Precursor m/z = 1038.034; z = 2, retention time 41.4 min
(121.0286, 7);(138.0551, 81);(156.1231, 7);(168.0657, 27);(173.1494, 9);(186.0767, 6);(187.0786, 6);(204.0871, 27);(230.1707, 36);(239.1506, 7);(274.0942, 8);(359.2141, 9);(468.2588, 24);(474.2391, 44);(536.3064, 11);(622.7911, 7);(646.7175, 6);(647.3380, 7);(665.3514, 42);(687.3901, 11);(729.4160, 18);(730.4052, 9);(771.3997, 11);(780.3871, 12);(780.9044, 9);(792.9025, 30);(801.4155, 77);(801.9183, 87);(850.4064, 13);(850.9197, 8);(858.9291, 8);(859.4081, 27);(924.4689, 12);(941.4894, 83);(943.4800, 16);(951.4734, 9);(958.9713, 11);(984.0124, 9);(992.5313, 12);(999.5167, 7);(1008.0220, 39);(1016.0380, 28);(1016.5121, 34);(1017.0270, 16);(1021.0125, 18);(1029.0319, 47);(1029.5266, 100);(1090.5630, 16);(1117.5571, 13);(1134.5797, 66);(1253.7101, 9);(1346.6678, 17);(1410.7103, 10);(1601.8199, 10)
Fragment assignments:
536.3064  y2
665.3514  y3
780.3871  y4
1134.5797  y7
1346.6678  y9
1601.8199  y11
801.4155  y11++
858.9291  y12++
359.2141  b1
474.2391  b2
729.4160  b4
941.4894  b6
1410.7103  b10
850.4064  b12++
647.3380  y3-H2O
1016.5121  y6-NH3
1117.5571  y7-NH3
792.9025  y11-NH3++
924.4689  b6-NH3
1029.0319  precursor-H2O++
1029.5266  precursor-NH3++
468.2588  DVRP internal
230.1707  cleaved tag
801.9183  y11++ iso1
Matches:
1. [TMT6plex]-EDVRPDTPRDEC[Carbamidomethyl]K[TMT6plex], probability 99%
Modified residues: a TMT 6/10/11-plex tag on the N-terminus, carbamidomethylation on C12 and a TMT 6/10/11-plex tag on K13 | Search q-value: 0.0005 | Measured neutral mass: 2074.053 Da | Order taken from the database: V3-R4, P5-D6, T7-R9

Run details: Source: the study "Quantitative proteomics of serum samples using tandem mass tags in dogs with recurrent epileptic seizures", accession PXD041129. The biological material was derived from Canis lupus. Serum proteins reduced, alkylated, acetone precipitated, trypsin digested, TMT six-plex labeled, combined with internal standard pool; nanoLC C18 120 min gradient, Q Exactive Plus DDA Top8. Sample details: material: serum. The proteins underwent trypsin digestion.